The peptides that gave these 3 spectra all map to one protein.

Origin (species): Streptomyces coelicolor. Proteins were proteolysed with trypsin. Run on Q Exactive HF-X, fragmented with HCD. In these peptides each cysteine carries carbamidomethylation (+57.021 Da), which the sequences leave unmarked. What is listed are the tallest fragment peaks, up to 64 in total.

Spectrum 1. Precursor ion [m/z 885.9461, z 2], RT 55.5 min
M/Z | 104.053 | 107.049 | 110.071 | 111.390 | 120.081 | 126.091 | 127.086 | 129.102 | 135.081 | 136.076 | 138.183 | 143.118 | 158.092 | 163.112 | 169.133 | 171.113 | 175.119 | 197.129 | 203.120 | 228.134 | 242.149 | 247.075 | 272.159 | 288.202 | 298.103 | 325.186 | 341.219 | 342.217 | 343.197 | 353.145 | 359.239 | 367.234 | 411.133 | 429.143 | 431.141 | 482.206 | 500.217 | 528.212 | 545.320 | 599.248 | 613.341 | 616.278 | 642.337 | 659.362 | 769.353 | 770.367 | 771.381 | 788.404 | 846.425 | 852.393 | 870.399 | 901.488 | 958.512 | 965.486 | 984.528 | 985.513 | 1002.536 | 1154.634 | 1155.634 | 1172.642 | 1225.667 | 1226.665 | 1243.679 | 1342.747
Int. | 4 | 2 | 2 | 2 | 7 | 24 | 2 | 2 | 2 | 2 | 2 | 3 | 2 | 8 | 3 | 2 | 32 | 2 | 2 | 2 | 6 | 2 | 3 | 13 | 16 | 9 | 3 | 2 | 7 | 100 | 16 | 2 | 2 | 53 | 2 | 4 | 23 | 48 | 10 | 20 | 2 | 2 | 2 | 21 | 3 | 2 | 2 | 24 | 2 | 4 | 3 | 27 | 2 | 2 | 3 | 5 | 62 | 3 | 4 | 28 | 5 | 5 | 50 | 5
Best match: [-17.0265]-QADMVAK[+42.0106]TLENWAIR
Match confidence: 0.99
Fragment assignments: 104.053 (imm(M)); 126.091 (imm(K(ac)-NH3)); 143.118 (imm(K(ac))); 158.092 (y1-NH3); 171.113 (int. VA); 175.119 (y1); 242.149 (int. AK[+42.0106]); 247.075 (int. DM); 272.159 (int. K[+42.0106]T); 288.202 (y2); 298.103 (b3); 325.186 (int. AK[+42.0106]T-H2O); 341.219 (int. VAK[+42.0106]); 342.217 (y3-NH3); 343.197 (int. AK[+42.0106]T); 359.239 (y3); 411.133 (b4-H2O); 429.143 (b4); 500.217 (a5); 528.212 (b5); 545.320 (y4); 599.248 (b6); 613.341 (y10-H2O^2); 642.337 (y5-NH3); 659.362 (y5); 769.353 (b7); 771.381 (y6-NH3); 788.404 (y6); 852.393 (b8-H2O); 870.399 (b8); 901.488 (y7); 984.528 (y8-H2O); 985.513 (y8-NH3); 1002.536 (y8); 1154.634 (y9-H2O); 1155.634 (y9-H2O iso1); 1172.642 (y9); 1225.667 (y10-H2O); 1226.665 (y10-H2O iso1); 1243.679 (y10); 1342.747 (y11)

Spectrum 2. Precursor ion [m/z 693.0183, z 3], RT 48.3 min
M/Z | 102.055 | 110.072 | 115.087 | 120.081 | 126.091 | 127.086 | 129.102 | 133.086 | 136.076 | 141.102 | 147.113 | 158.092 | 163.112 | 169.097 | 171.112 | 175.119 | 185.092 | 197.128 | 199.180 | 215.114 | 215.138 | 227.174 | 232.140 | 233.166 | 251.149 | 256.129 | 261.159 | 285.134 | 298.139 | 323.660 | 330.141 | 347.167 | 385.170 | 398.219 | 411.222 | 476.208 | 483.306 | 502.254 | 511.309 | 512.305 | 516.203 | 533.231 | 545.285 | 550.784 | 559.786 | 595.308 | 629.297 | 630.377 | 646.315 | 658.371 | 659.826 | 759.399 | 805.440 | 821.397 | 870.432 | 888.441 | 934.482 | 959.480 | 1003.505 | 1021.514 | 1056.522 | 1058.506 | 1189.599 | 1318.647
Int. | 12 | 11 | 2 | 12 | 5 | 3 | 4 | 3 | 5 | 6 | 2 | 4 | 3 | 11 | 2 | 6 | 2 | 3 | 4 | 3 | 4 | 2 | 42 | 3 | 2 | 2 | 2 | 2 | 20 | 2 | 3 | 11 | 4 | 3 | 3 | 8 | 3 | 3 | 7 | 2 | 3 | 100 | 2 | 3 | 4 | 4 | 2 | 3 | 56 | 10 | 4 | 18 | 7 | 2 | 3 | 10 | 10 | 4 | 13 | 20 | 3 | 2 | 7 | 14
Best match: LFLHFFESPAEILGEDGR
Match confidence: 0.99
Fragment assignments: 102.055 (imm(E)); 110.072 (imm(H)); 120.081 (imm(F)); 141.102 (int. PA-CO); 158.092 (y1-NH3); 169.097 (int. PA); 171.112 (int. LG); 175.119 (y1); 185.092 (int. SP); 199.180 (int. IL-CO); 215.114 (y2-NH3); 227.174 (int. IL); 232.140 (y2); 233.166 (a2); 251.149 (int. LH); 256.129 (int. SPA); 261.159 (b2); 285.134 (int. HF); 298.139 (int. PAE); 323.660 (y6^2); 330.141 (y3-NH3); 347.167 (y3); 385.170 (int. ESPA); 398.219 (int. FLH); 411.222 (int. PAEI); 476.208 (y4); 502.254 (b8-H2O^2); 516.203 (y5-NH3); 533.231 (y5); 545.285 (int. FLHF); 550.784 (b9-H2O^2); 559.786 (b9^2); 595.308 (b10^2); 630.377 (a5); 646.315 (y6); 658.371 (b5); 659.826 (b11^2); 759.399 (y7); 805.440 (b6); 870.432 (y8-H2O); 888.441 (y8); 934.482 (b7); 959.480 (y9); 1003.505 (b8-H2O); 1021.514 (b8); 1056.522 (y10); 1189.599 (b10); 1318.647 (b11)

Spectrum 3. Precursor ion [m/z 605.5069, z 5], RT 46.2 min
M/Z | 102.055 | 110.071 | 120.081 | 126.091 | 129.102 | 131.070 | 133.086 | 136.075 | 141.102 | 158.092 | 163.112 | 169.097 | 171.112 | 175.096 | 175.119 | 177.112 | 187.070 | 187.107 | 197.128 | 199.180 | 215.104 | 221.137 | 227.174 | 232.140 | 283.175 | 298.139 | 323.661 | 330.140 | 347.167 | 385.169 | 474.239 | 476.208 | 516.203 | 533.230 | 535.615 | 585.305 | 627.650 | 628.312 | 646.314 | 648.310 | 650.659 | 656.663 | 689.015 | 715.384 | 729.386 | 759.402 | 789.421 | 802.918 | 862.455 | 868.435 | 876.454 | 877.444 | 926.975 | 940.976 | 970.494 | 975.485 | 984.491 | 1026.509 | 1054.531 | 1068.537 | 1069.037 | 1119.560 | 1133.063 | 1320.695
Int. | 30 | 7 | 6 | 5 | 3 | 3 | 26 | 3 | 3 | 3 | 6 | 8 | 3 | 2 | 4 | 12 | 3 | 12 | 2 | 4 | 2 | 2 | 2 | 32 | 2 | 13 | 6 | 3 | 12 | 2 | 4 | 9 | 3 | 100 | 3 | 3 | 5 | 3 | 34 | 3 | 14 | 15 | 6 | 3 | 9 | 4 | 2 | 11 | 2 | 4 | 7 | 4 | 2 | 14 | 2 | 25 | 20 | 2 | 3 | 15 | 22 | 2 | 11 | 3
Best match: DVGDRPHK[+42.0106]LFLHFFESPAEILGEDGR
Match confidence: 0.99
Fragment assignments: 102.055 (imm(E)); 110.071 (imm(H)); 120.081 (imm(F)); 126.091 (imm(K(ac)-NH3)); 141.102 (int. PA-CO); 158.092 (y1-NH3); 169.097 (int. PA); 171.112 (int. LG); 175.119 (y1); 187.070 (int. GE); 187.107 (a2); 199.180 (int. IL-CO); 215.104 (b2); 227.174 (int. IL); 232.140 (y2); 298.139 (int. PAE); 323.661 (y6^2); 330.140 (y3-NH3); 347.167 (y3); 385.169 (int. ESPA); 474.239 (b8^2); 476.208 (y4); 516.203 (y5-NH3); 533.230 (y5); 535.615 (b13^3); 627.650 (b15^3); 646.314 (y6); 656.663 (b16^3); 689.015 (b17^3); 729.386 (b12^2); 759.402 (y7); 802.918 (b13^2); 876.454 (b14^2); 940.976 (b15^2); 975.485 (b16-H2O^2); 984.491 (b16^2); 1068.537 (b18^2); 1069.037 (b18^2 iso1); 1133.063 (b19^2); 1320.695 (b11)

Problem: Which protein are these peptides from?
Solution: ferredoxin--NADP(+) reductase (SCO0681, Q9RK35).

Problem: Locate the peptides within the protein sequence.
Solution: QADMVAKTLENWAIR (244-258), DVGDRPHKLFLHFFESPAEILGEDGR (259-284), LFLHFFESPAEILGEDGR (267-284).

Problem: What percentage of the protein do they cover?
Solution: They account for 41 of the protein's 454 residues (9%).